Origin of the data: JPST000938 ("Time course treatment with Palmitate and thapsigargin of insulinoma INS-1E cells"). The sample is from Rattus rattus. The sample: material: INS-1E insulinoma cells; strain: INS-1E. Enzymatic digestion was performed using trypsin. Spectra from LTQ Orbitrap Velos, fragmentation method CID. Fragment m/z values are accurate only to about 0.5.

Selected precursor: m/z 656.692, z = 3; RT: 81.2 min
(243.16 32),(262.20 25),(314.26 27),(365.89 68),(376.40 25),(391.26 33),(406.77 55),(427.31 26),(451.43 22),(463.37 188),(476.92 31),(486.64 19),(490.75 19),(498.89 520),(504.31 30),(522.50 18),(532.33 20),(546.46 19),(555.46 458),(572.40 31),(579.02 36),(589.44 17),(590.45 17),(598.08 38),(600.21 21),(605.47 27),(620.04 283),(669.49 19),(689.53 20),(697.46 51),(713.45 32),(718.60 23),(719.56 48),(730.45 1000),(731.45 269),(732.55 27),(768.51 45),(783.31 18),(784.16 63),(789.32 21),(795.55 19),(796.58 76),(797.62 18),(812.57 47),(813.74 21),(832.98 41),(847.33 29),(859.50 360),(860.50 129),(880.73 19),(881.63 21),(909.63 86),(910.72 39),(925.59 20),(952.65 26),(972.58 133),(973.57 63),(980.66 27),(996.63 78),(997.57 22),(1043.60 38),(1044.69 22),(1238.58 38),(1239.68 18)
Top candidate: FAEELIHRLEAVQRTR
Conf.: 50%
Other contenders: (itraq8)-PAPAGNLASSPGREPSR (5%)
Measured neutral mass: 1967.054 Da
What each peak is, assuming the first:
- b8++, 498.89
- b9++, 555.46
- b10++, 620.04
- y6-NH3, 713.45
- y6, 730.45
- y6 isotope, 731.45
- y7, 859.50
- y7 isotope, 860.50
- y8, 972.58
- y8 isotope, 973.57
- b8, 996.63
- b8 isotope, 997.57
- b10, 1238.58
- b10 isotope, 1239.68